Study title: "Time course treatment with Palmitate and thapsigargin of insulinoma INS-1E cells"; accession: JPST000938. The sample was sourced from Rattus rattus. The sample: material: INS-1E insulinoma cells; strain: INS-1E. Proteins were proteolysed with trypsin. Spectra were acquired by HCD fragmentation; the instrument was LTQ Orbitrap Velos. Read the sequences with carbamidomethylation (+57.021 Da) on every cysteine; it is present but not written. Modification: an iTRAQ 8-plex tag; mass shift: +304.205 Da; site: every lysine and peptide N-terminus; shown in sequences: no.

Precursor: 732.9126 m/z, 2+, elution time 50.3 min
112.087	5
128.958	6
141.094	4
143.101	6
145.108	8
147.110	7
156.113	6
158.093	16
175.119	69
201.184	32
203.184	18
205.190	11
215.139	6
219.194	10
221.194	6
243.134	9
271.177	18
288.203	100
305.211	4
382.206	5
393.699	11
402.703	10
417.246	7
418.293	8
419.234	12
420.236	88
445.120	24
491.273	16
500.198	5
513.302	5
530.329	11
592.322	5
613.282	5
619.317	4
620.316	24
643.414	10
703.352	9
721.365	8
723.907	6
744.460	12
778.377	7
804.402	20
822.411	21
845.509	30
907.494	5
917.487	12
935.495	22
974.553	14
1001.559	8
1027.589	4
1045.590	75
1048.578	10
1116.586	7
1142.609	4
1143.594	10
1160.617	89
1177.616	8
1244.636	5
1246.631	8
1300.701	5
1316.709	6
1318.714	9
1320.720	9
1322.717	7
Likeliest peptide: DAETTLLELR
Confidence: almost certain
Modified residues: only the fixed ones; Mass error: -2.2 ppm; Bonds covered: 9 of 9; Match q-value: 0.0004; From protein: Keratin, type I cytoskeletal 18 (Krt18, Q5BJY9); Location: 284-293; Residues whose order the peaks leave open: none
Ions assigned: 112.087 is imm. R-NH3 | 158.093 is y1-NH3 | 175.119 is y1 | 215.139 is int(TL) | 243.134 is int(LE) | 271.177 is y2-NH3 | 288.203 is y2 | 305.211 is whole tag | 417.246 is y3 | 420.236 is b1 | 491.273 is b2 | 513.302 is y4-NH3 | 530.329 is y4 | 592.322 is a3 | 620.316 is b3 | 643.414 is y5 | 703.352 is b4-H2O | 721.365 is b4 | 723.907 is precursor-H2O(2+) | 744.460 is y6 | 804.402 is b5-H2O | 822.411 is b5 | 845.509 is y7 | 907.494 is a6 | 917.487 is b6-H2O | 935.495 is b6 | 974.553 is y8 | 1027.589 is y9-H2O | 1045.590 is y9 | 1048.578 is b7 | 1177.616 is b8